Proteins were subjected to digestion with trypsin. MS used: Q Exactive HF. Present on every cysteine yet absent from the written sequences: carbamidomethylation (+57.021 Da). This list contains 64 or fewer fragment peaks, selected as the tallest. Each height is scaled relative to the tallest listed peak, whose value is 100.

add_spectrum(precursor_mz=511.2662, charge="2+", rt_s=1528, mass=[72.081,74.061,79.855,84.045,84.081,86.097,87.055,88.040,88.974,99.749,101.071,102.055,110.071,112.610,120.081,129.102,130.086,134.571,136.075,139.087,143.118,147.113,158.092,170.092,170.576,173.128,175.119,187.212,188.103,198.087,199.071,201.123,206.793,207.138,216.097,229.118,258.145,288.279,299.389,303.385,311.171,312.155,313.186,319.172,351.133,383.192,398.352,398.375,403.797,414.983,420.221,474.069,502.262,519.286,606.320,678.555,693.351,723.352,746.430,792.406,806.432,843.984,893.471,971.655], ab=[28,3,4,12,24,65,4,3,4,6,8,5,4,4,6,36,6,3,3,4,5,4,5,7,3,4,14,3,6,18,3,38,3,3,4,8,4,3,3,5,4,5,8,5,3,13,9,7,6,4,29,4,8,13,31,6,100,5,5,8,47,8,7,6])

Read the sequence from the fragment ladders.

The precursor has m/z 511.2662 and charge 2+, which gives a neutral mass of 1020.518 Da.

y series, read from the C-terminus, beginning at water plus a proton (19.018):
y1 175.119: +156.101 = R
y3 319.172: +144.053 = maybe G + S; order not shown
y4 420.221: +101.049 = T
y5 519.286: +99.065 = V
y6 606.320: +87.034 = S
y7 693.351: +87.031 = S
y8 806.432: +113.081 = L/I
y9 893.471: +87.039 = S
MH+ exceeds the last y ion by 128.05, corresponding to Q

Sequence with mass gaps: QSLSSVT<144.053>R. L stands for leucine or isoleucine, which have the same mass.

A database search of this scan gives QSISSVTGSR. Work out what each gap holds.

GS weighs 144.053, for the gap of 144.053.
The whole peptide comes to 1020.520 Da, against 1020.518 measured.

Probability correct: 0.99
Peaks accounted for:
175.119: y1
319.172: y3
420.221: y4
519.286: y5
606.320: y6
693.351: y7
806.432: y8
893.471: y9
216.097: b2
158.092: y1-NH3
198.087: b2-H2O
199.071: b2-NH3
311.171: b3-H2O
312.155: b3-NH3
101.071: a1
188.103: a2
502.262: precursor-H2O^2
173.128: int(SI-CO)
201.123: int(SI)
258.145: int(VTG)
72.081: immonium V
74.061: immonium T
84.045: immonium Q-NH3
86.097: immonium L/I